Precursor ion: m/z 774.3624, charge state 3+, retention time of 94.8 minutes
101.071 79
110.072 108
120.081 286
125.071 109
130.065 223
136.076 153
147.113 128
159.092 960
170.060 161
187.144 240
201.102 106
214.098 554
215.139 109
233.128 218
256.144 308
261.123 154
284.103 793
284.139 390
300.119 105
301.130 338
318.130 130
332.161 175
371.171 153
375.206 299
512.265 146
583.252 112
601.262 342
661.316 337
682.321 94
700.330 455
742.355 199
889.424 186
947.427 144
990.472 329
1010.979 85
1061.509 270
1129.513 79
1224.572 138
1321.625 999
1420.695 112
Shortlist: {"WNPWSTEVPYATFTEHPMK": 0.99}
Mods: none; Chemical formula: C109H149N25O30S; Calculated mass: 2320.0623 Da
Identified fragments: 147.113 y(1) +K, 375.206 y(3) +PM, 512.265 y(4) +H, 742.355 y(6) +TE, 889.424 y(7) +F, 990.472 y(8) +T, 1061.509 y(9) +A, 1224.572 y(10) +Y, 1321.625 y(11) +P, 661.316 y(11)++, 1420.695 y(12) +V, 1010.979 y(17)++, 301.130 b(2) +WN, 284.103 b(2)-NH3, 233.128 PY-CO internal, 256.144 PW-CO internal, 261.123 PY internal, 284.139 PW internal, 300.119 STE-H2O internal, 318.130 STE internal, 332.161 PYA internal, 371.171 PWS internal, 601.262 PWSTE internal, 700.330 PWSTEV internal, 110.072 imm(H), 120.081 imm(F), 136.076 imm(Y), 159.092 imm(W)

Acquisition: The sample was prepared from Homo sapiens. Recorded for this sample: material: saliva; clinical group: healthy; fraction: 5. The digest was prepared with trypsin. Fragmentation | HCD.